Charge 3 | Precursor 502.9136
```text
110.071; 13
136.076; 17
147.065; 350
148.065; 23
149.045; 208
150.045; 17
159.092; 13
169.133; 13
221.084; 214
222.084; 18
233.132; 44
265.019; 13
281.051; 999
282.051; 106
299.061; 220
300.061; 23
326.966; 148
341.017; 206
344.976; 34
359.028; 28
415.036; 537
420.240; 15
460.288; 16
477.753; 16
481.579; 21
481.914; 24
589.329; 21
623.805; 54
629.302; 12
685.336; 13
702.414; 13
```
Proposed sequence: M[Oxidation]IYEDHLEAITR
Chance of being right: 0.90
Formula: C65H103N17O22S
Calculated monoisotopic mass: 1505.7184 Da
Precursor error: +0.4 ppm
Bond coverage: 6 of 11
Neutral mass: 1505.719 Da
Residues the ladder does not order: M1-I2, Y3-E4, A9-R12
Interpreted peaks: immonium H at 110.071 | immonium Y at 136.076 | a2 at 233.132 | y7²⁺ at 420.240 | y4 at 460.288 | y8²⁺ at 477.753 | parent-CH4SO³⁺ at 481.579 | parent-CH4SO³⁺ iso1 at 481.914 | y5 at 589.329 | y10²⁺ at 623.805 | y6 at 702.414

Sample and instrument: Digested with trypsin. Data were collected on Orbitrap Astral.